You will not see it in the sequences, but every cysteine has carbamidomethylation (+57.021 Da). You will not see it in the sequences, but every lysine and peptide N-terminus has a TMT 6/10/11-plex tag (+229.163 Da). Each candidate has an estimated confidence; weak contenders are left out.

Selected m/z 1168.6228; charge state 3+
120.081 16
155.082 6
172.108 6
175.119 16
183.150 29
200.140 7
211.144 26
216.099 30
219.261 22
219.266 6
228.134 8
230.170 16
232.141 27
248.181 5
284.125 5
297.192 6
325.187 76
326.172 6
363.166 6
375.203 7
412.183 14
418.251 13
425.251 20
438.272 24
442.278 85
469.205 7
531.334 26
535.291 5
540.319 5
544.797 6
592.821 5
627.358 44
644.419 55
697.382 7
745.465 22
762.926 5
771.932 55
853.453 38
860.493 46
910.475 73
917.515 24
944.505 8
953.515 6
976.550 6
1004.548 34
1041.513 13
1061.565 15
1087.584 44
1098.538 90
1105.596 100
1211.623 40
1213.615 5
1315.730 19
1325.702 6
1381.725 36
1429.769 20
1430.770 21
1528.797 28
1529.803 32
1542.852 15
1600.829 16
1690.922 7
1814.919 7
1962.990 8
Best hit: STLITDGSTPINLFNTAFGLLGMGPEGQPLGR (prob. 0.99)
PTMs: only the fixed ones
Formula: C153[13C]4H252N39[15N]O48S
Species: Homo sapiens
Precursor neutral mass: 3502.847 Da
Peak identities:
120.081 16 imm. F
155.082 6 int. GP
172.108 6 none
175.119 16 y1
183.150 29 int. PI-CO
200.140 7 int. IN-CO
211.144 26 int. PI
216.099 30 int. NT
219.261 22 none
219.266 6 none
228.134 8 int. IN
230.170 16 cleaved tag
232.141 27 y2
248.181 5 none
284.125 5 int. GPE
297.192 6 none
325.187 76 int. PIN
326.172 6 none
363.166 6 int. FNT
375.203 7 int. NLF
412.183 14 int. PEGQ
418.251 13 b2
425.251 20 y4-NH3
438.272 24 int. PINL
442.278 85 y4
469.205 7 none
531.334 26 b3
535.291 5 none
540.319 5 none
544.797 6 none
592.821 5 none
627.358 44 y6
644.419 55 b4
697.382 7 none
745.465 22 b5
762.926 5 none
771.932 55 none
853.453 38 y8
860.493 46 b6
910.475 73 y9
917.515 24 b7
944.505 8 none
953.515 6 none
976.550 6 a8
1004.548 34 b8
1041.513 13 y10
1061.565 15 none
1087.584 44 b9-H2O
1098.538 90 y11
1105.596 100 b9
1211.623 40 y12
1213.615 5 none
1315.730 19 b11
1325.702 6 none
1381.725 36 y14
1429.769 20 b12
1430.770 21 b12 isotope
1528.797 28 y15
1529.803 32 y15 isotope
1542.852 15 b13
1600.829 16 none
1690.922 7 none
1814.919 7 y18
1962.990 8 none

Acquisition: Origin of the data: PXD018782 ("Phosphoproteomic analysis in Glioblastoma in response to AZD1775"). Organism: Homo sapiens. Digested with trypsin. MS2 fragmentation method: HCD.